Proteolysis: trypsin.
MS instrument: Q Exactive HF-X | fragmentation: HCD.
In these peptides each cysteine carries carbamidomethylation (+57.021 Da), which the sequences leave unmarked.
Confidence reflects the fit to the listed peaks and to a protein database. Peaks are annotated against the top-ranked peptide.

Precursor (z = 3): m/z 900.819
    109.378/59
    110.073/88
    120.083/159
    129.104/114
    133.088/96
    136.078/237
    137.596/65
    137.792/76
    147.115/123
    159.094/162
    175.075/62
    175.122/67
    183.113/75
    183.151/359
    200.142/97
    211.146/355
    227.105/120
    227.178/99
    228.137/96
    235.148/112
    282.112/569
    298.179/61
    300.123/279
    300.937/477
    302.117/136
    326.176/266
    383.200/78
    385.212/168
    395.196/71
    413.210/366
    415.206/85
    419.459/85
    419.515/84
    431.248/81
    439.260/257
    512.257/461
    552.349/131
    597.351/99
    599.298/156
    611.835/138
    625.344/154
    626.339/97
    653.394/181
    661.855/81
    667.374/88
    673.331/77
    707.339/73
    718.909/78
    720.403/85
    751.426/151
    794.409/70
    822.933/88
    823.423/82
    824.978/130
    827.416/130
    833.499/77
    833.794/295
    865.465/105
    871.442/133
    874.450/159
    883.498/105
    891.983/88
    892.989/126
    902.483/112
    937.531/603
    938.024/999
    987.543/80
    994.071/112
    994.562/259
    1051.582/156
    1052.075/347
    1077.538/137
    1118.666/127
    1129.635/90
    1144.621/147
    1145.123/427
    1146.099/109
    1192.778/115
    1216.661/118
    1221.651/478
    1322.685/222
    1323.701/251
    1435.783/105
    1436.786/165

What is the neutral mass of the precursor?
(m/z − 1.00728) × 3 = 2699.435 Da.

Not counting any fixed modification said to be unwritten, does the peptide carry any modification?
Modifications to report: none.

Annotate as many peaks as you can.
y(1) +K	147.115
y(3) +HF	431.248
y(8)	874.450
y(9) +I	987.543
y(11) +PH	1221.651
y(12) +T	1322.685
y(12)^2+	661.855
y(13) +I	1435.783
y(17)^2+	937.531
y(18)^2+ +L	994.071
y(19)^2+ +D	1051.582
y(20)^2+ +W	1144.621
b(3) +DSP	300.123
b(4) +L	413.210
b(5) +W	599.298
b(7) +DL	827.416
y(1)-H2O	129.104
y(7)-H2O^2+	385.212
b(3)-H2O	282.112
b(4)-H2O	395.196
a(2)	175.075
internal-GVA	228.137
internal-SPL	298.179
internal-DLP	326.176
internal-LWD	415.206
internal-LPEV	439.260
internal-PLWD	512.257
internal-PEVLI	552.349
internal-PLWDL	625.344
internal-PEVLIT	653.394
Imm-H	110.073
Imm-F	120.083
Imm-W	159.094
y(19)^2+ 13C	1052.075
y(13) 13C	1436.786

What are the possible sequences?
#1 DSPLWDLPEVLITPHISGVAEHFK [99%]

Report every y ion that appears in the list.
y1, y3, y8, y9, y11, y12, y13, y17, y18, y19 and y20.